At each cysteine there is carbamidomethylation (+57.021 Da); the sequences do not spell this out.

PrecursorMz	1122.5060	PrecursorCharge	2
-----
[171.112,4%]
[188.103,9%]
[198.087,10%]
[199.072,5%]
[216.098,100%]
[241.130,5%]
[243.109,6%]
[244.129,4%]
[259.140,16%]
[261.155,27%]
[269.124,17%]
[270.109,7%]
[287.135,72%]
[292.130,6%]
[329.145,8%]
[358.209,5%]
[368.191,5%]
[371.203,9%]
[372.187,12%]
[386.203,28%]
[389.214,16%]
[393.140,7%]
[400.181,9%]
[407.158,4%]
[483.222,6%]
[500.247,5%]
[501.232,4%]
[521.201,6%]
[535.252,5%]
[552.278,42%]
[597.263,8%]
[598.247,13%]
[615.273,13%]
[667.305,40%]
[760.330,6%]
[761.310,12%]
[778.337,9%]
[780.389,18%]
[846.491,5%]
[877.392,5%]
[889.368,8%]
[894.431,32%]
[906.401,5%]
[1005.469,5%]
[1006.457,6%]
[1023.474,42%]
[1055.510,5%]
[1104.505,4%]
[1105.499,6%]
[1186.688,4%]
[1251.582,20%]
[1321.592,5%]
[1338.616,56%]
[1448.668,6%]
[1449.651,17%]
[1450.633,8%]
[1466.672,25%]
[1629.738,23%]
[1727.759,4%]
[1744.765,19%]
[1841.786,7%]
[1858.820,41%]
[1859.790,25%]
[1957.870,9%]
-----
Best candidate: NTAVNDYQSEVENLDYQNK
Certainty: 50%
Alternative assignments: NTAVNDYQSEVENIDYQNK - 50%
These differ only by I and L, which have the same mass.
Neutral mass: 2242.997 Da
Ion assignments for the first candidate: y2 at 261.155; y3 at 389.214; y4 at 552.278; y5 at 667.305; y6 at 780.389; y7 at 894.431; y8 at 1023.474; y10 at 1251.582; y11 at 1338.616; y12 at 1466.672; y13 at 1629.738; y14 at 1744.765; y15 at 1858.820; y16 at 1957.870; b2 at 216.098; b3 at 287.135; b4 at 386.203; b5 at 500.247; b6 at 615.273; b7 at 778.337; b8 at 906.401; y2-NH3 at 244.129; y3-H2O at 371.203; y3-NH3 at 372.187; y4-NH3 at 535.252; y8-H2O at 1005.469; y11-NH3 at 1321.592; y12-H2O at 1448.668; y12-NH3 at 1449.651; y15-NH3 at 1841.786; b2-H2O at 198.087; b2-NH3 at 199.072; b3-H2O at 269.124; b3-NH3 at 270.109; b4-H2O at 368.191; b5-NH3 at 483.222; b6-H2O at 597.263; b6-NH3 at 598.247; b7-H2O at 760.330; b7-NH3 at 761.310; b8-NH3 at 889.368; a2 at 188.103; a3 at 259.140; a4 at 358.209; int. AV at 171.112; int. QN at 243.109; int. YQ at 292.130; int. VND at 329.145; int. NDY at 393.140; int. AVND at 400.181; int. DYQ at 407.158; int. NDYQ at 521.201

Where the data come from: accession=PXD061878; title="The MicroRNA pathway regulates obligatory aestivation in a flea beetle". Biological source: Psylliodes chrysocephalus. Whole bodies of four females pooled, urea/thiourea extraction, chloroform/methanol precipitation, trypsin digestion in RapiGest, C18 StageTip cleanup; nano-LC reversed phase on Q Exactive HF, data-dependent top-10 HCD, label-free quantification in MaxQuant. Conditions of this sample: material: whole body, adult females (pool of 4). The digesting enzyme was trypsin. Fragmentation by HCD.